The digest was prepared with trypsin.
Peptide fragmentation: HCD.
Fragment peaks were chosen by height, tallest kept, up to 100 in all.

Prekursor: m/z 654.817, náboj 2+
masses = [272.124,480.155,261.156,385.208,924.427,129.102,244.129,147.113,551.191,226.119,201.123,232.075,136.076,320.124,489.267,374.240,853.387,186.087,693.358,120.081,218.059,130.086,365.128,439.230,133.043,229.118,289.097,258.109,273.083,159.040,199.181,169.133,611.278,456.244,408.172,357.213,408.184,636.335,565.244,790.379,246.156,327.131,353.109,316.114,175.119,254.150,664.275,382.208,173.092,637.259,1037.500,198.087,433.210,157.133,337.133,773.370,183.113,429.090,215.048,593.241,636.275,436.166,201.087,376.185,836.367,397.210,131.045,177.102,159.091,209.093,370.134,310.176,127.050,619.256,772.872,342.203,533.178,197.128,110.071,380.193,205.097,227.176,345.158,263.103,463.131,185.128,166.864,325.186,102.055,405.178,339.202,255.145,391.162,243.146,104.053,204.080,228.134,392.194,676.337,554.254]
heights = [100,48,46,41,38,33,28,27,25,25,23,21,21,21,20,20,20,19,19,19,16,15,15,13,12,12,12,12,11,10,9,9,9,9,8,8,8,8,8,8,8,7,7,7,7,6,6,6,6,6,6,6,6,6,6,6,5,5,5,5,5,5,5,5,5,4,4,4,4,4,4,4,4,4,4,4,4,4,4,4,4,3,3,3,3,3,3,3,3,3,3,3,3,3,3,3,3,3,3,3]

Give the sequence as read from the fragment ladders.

Precursor neutral mass is 1307.619 Da (m/z 654.817, charge state 2+).

The y series is read from the C-terminus and starts from water plus a proton (19.018):
y1 147.113: +128.095 = K
y2 261.156: +114.043 = N
y3 374.240: +113.084 = L/I
y4 489.267: +115.027 = D
y5 636.335: +147.068 = F
y6 693.358: +57.023 = G
y7 853.387: +160.029 = C(+57.02)
y8 924.427: +71.040 = A
y9 1037.500: +113.073 = L/I
The gap from the last y ion to the whole peptide (MH+) is 271.13, which corresponds to a mass that would fit D + R

From the N-terminus, the b series, with one proton (1.007) as its origin:
b1 159.040: +158.033 = D with the terminal +43.01
b2 272.124: +113.084 = L/I
b3 385.208: +113.084 = L/I
b4 456.244: +71.036 = A

The spectrum matches [Carbamyl]-DIIAC[Carbamidomethyl]GFDINK, whose calculated mass is 1307.618 Da. The mass differences alone cannot distinguish L from I.

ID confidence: confident
Identified fragments: b2 (272.124), int. C[Carbamidomethyl]GFD (480.155), y2 (261.156), b3 (385.208), y8 (924.427), y1-H2O (129.102), a2 (244.129), y1 (147.113), int. DI-CO (201.123), int. AC[Carbamidomethyl] (232.075), int. GFD (320.124), y4 (489.267), y3 (374.240), y7 (853.387), y6 (693.358), immonium F (120.081), int. C[Carbamidomethyl]G (218.059), y1-NH3 (130.086), int. C[Carbamidomethyl]GF (365.128), immonium C(cam) (133.043), int. DI (229.118), int. AC[Carbamidomethyl]G (289.097), b1 (159.040), int. II-CO (199.181), b4 (456.244), a3 (357.213), y5 (636.335), y9 (1037.500), int. GFDI (433.210), int. IA-CO (157.133), int. AC[Carbamidomethyl]GF (436.166), int. FDI (376.185), y7-NH3 (836.367), a1 (131.045), int. GF-CO (177.102), int. GF (205.097), int. II (227.176), int. IAC[Carbamidomethyl] (345.158), int. FD (263.103), int. IA (185.128), y2-H2O (243.146), int. AC[Carbamidomethyl]-CO (204.080), int. IN (228.134)